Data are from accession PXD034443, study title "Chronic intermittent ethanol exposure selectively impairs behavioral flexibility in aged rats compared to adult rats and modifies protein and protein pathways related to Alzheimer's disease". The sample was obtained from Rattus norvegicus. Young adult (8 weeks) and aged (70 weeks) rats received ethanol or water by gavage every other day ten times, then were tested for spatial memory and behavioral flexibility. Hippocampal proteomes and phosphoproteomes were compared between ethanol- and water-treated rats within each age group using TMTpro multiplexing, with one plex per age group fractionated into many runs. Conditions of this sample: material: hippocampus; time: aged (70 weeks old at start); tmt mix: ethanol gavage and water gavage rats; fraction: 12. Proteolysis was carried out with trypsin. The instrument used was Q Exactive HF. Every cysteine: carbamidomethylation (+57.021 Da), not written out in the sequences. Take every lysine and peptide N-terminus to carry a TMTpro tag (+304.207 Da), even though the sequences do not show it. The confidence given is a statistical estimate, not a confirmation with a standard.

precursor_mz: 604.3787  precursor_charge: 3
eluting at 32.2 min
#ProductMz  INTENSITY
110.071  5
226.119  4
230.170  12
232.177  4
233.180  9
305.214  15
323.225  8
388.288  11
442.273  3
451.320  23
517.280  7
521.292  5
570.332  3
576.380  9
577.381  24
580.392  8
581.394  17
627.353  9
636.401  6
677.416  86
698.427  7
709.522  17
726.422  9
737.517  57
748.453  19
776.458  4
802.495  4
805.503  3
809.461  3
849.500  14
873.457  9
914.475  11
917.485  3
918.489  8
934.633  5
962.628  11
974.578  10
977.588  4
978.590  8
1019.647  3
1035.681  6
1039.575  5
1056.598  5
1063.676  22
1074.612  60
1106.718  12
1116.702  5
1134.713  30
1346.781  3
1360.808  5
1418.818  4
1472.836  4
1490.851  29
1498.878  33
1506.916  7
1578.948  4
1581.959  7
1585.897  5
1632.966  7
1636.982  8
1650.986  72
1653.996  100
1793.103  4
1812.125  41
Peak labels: 451.320 is y1, 677.416 is y3, 748.453 is y4, 849.500 is y5, 1074.612 is y7, 737.517 is b1, 962.628 is b3, 1063.676 is b4, 1134.713 is b5, 1360.808 is b7, 1056.598 is y7-H2O, 1116.702 is b5-H2O, 709.522 is a1, 934.633 is a3, 1035.681 is a4, 1106.718 is a5, 305.214 is intact tag
Ranked matches: {"KPQTAPEK": "very strong"}
Modifications: only the fixed ones; Molecular formula: C63[13C]21H142N14[15N]6O22; Intensity explained: 41%; Bond coverage: 5 of 7; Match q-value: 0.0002